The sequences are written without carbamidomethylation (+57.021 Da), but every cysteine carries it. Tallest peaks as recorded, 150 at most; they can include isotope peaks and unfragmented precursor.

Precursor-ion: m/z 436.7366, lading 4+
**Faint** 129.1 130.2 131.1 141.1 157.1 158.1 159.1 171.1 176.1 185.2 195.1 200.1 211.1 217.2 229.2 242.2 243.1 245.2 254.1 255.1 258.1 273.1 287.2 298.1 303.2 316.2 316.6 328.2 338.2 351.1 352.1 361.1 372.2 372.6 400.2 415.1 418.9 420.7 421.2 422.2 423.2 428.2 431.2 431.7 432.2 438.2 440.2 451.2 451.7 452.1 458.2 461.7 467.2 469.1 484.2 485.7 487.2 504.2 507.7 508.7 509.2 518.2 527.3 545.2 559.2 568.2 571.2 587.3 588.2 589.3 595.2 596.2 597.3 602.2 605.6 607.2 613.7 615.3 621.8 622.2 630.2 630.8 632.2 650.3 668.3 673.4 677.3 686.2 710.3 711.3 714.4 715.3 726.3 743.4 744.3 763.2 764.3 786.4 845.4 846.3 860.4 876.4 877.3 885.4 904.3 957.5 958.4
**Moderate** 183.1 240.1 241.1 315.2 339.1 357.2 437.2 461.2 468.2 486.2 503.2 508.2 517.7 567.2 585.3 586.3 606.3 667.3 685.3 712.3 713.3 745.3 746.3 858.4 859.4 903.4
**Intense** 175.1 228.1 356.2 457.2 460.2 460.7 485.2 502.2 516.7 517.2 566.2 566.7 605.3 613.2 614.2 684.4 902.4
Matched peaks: 175.1 [y1 +R], 361.1 [y3 +AD], 508.2 [y4 +F], 605.3 [y5 +P], 460.2 [y8(2+) +GTR], 516.7 [y9(2+) +I], 566.2 [y10(2+) +V], 228.1 [b2 +RA], 356.2 [b3 +Q], 485.2 [b4 +E], 613.2 [b5 +Q], 712.3 [b6 +V], 158.1 [y1-NH3], 744.3 [y6-NH3], 468.2 [b4-NH3], 129.1 [a1], 200.1 [a2], 328.2 [a3], 585.3 [a5], 357.2 [b3 13C], 713.3 [b6 13C]
What it could be:
#1 RAQEQVIGTRPFADR (very high, 99%)
Modifications: none; Calculated monoisotopic mass: 1742.9176 Da; Source protein: ATP synthase gamma chain (atpG, Q112Z7); Location: 34-48; Protein's organism: Trichodesmium erythraeum

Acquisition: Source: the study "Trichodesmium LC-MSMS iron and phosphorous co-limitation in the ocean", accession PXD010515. The sample analysed here came from Trichodesmium erythraeum IMS101. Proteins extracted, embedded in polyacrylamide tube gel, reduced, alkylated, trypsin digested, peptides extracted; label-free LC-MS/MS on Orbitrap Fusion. Protein digestion was performed with trypsin. MS used: Orbitrap Fusion. The fragment scans are low resolution (about ±0.5 m/z).